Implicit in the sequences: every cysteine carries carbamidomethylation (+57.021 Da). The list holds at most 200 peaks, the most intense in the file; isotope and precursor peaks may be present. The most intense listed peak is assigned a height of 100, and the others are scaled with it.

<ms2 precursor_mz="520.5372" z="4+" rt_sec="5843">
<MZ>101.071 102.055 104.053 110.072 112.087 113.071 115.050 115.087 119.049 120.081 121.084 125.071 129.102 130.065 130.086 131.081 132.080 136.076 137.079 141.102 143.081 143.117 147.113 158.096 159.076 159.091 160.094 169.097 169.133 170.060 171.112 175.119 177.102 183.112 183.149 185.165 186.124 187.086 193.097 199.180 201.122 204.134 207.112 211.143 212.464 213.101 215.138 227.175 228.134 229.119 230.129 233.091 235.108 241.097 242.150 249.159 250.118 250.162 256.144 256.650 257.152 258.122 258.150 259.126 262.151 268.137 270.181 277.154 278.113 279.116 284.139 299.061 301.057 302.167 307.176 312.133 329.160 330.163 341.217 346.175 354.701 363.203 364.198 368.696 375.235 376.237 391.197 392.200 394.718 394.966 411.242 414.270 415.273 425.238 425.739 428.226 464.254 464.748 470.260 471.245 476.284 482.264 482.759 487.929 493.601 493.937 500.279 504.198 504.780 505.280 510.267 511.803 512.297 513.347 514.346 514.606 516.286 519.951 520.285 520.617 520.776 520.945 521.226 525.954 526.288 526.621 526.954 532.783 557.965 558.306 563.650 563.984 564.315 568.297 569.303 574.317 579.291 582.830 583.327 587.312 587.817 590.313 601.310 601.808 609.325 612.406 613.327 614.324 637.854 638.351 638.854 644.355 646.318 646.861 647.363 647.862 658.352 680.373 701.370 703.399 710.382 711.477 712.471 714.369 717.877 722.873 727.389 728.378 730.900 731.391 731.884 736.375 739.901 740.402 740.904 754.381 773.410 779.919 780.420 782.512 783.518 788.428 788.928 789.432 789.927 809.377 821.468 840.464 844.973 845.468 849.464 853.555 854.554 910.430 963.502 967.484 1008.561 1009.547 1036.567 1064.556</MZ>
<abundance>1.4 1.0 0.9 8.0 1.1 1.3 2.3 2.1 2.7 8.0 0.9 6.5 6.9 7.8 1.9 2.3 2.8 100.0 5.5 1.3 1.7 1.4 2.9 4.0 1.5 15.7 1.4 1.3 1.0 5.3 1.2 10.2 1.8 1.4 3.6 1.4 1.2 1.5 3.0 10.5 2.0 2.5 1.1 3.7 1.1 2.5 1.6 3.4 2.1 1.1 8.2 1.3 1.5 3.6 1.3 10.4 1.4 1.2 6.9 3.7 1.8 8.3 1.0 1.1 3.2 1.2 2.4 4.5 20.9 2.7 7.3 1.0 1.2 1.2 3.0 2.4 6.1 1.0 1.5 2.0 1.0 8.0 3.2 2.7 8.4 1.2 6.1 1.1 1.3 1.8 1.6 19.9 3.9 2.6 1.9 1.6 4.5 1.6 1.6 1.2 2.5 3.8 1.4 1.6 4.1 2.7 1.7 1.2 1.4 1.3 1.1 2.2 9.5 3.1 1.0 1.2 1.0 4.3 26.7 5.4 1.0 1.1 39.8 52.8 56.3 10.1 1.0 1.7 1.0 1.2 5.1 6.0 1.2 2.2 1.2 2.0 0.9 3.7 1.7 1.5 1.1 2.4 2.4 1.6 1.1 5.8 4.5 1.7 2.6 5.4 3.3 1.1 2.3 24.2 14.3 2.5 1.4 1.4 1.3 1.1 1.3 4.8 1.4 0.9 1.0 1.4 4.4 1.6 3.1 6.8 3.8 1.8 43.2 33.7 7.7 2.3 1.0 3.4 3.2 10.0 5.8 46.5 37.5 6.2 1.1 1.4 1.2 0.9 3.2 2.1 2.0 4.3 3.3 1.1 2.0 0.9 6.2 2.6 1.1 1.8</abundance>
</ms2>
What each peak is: immonium Q (101.071), immonium H (110.072), immonium R-NH3 (112.087), b2 (115.050), immonium Y (136.076), immonium Y 13C (137.079), internal PA-CO (141.102), immonium W (159.091), immonium W 13C (160.094), internal PA (169.097), y1 (175.119), internal LS-H2O (183.112), internal LP-CO (183.149), internal IL-CO (199.180), internal LS (201.122), internal LP (211.143), internal IL (227.175), internal LN (228.134), internal YI-CO (249.159), a3 (250.118), internal YI-CO 13C (250.162), internal PW-CO (256.144), y4++ (256.650), y4++ 13C (257.152), y2 (262.151), internal YI (277.154), b3 (278.113), b3 13C (279.116), internal PW (284.139), y5++ (307.176), a4 (363.203), y6++ (364.198), y3 (375.235), y3 13C (376.237), b4 (391.197), b4 13C (392.200), internal WQR (471.245), y12+++ (493.601), y12+++ 13C (493.937), y9++ (504.780), y9++ 13C (505.280), y4 (512.297), prec-NH3++++ (516.286), y13+++ (525.954), y13+++ 13C (526.288), y13+++ 13C2 (526.621), y13+++ 13C3 (526.954), y14+++ (563.650), y14+++ 13C (563.984), y14+++ 13C2 (564.315), internal PWQR (568.297), internal PWQR 13C (569.303), y10-NH3++ (574.317), y10++ (582.830), y10++ 13C (583.327), y11-H2O++ (637.854), y11-NH3++ (638.351), y11-NH3++ 13C (638.854), y11++ (646.861), y11++ 13C (647.363), y11++ 13C2 (647.862), y6 (727.389), y12-H2O++ (730.900), y12-NH3++ (731.391), y12++ (739.901), y12++ 13C (740.402), y12++ 13C2 (740.904), y13-NH3++ (779.919), y13-NH3++ 13C (780.420), y13++ (788.428), y13++ 13C (788.928), y13++ 13C2 (789.432), y13++ 13C3 (789.927), y7 (840.464), y14++ (844.973), y14++ 13C (845.468), y9 (1008.561)
Peptide: GGYILPWQRPALNTHLSR, almost certain
Formula: C95H147N29O24 | Share of listed intensity explained: 65% | Cleavages seen: 15 of 17 | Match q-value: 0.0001 | Organism: Mus musculus | Precursor neutral mass: 2078.120 Da | Stretches of unproven order: P10-A11
Apparently also in the isolation window: WAAVVVPLGK/2 at m/z 520.32, with y1 (147.113), y2 (204.134), b2 (258.122), b3 (329.160), y4 (414.270), b4 (428.226), y6 (612.406), y7 (711.477), y8 (782.512), y9 (853.555)

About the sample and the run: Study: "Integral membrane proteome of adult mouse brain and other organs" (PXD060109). The sample analysed here came from Mus musculus. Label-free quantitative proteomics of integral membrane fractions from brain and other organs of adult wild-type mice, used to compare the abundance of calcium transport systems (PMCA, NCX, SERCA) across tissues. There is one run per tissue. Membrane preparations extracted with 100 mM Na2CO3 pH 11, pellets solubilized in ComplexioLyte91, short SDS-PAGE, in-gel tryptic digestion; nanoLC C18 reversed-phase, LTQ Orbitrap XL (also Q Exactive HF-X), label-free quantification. Recorded for this sample: genotype: wild type; material: intestine; extract: integral membrane fraction (carbonate-extracted); time: adult. Proteins were cut into peptides with trypsin.